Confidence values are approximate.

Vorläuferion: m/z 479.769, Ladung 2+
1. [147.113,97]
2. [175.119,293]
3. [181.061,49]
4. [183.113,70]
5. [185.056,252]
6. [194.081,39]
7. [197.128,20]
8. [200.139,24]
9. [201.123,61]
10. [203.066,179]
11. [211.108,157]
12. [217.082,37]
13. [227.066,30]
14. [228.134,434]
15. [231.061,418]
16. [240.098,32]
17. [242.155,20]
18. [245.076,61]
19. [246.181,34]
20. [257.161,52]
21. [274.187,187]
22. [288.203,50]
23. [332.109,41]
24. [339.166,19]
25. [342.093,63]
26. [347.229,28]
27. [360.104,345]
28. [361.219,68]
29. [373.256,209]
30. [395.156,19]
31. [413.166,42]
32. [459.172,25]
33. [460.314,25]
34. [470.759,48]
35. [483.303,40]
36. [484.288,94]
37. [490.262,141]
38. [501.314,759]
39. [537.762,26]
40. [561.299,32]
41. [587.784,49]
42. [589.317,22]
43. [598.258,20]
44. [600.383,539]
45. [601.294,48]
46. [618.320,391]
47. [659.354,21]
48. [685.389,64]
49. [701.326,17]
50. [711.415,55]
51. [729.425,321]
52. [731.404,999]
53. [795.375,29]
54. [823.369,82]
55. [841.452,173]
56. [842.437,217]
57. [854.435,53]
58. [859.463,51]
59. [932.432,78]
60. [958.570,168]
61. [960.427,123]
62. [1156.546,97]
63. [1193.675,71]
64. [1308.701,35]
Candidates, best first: {"VQIQESVR": 0.99}
Mods: none
Theoretical neutral mass: 957.5243 Da
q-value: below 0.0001
Organism: Mus musculus
Precursor neutral mass: 957.523 Da
Stretches of unproven order: none
Identified fragments:
1. [147.113,97] (unassigned)
2. [175.119,293] (y1)
3. [181.061,49] (unassigned)
4. [183.113,70] (unassigned)
5. [185.056,252] (unassigned)
6. [194.081,39] (unassigned)
7. [197.128,20] (unassigned)
8. [200.139,24] (a2)
9. [201.123,61] (unassigned)
10. [203.066,179] (unassigned)
11. [211.108,157] (b2-NH3)
12. [217.082,37] (unassigned)
13. [227.066,30] (unassigned)
14. [228.134,434] (b2)
15. [231.061,418] (unassigned)
16. [240.098,32] (unassigned)
17. [242.155,20] (unassigned)
18. [245.076,61] (unassigned)
19. [246.181,34] (unassigned)
20. [257.161,52] (y2-NH3)
21. [274.187,187] (y2)
22. [288.203,50] (unassigned)
23. [332.109,41] (unassigned)
24. [339.166,19] (unassigned)
25. [342.093,63] (unassigned)
26. [347.229,28] (unassigned)
27. [360.104,345] (unassigned)
28. [361.219,68] (y3)
29. [373.256,209] (unassigned)
30. [395.156,19] (unassigned)
31. [413.166,42] (unassigned)
32. [459.172,25] (unassigned)
33. [460.314,25] (unassigned)
34. [470.759,48] (prec-H2O^2)
35. [483.303,40] (unassigned)
36. [484.288,94] (unassigned)
37. [490.262,141] (y4)
38. [501.314,759] (unassigned)
39. [537.762,26] (unassigned)
40. [561.299,32] (unassigned)
41. [587.784,49] (unassigned)
42. [589.317,22] (unassigned)
43. [598.258,20] (unassigned)
44. [600.383,539] (unassigned)
45. [601.294,48] (y5-NH3)
46. [618.320,391] (y5)
47. [659.354,21] (unassigned)
48. [685.389,64] (unassigned)
49. [701.326,17] (unassigned)
50. [711.415,55] (unassigned)
51. [729.425,321] (unassigned)
52. [731.404,999] (y6)
53. [795.375,29] (unassigned)
54. [823.369,82] (unassigned)
55. [841.452,173] (y7-H2O)
56. [842.437,217] (y7-NH3)
57. [854.435,53] (unassigned)
58. [859.463,51] (y7)
59. [932.432,78] (unassigned)
60. [958.570,168] (unassigned)
61. [960.427,123] (unassigned)
62. [1156.546,97] (unassigned)
63. [1193.675,71] (unassigned)
64. [1308.701,35] (unassigned)

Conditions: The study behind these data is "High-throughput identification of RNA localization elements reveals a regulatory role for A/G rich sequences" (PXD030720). The analysed material came from Mus musculus. Sample details: material: RNA pull-down eluate from differentiated neuronal cell lysate; extract: desthiobiotinylated RNA affinity purification. enzyme=trypsin. Mass spectrometer: Q Exactive HF. Fragment peaks have been charge-reduced to 1+ wherever their charge could be determined.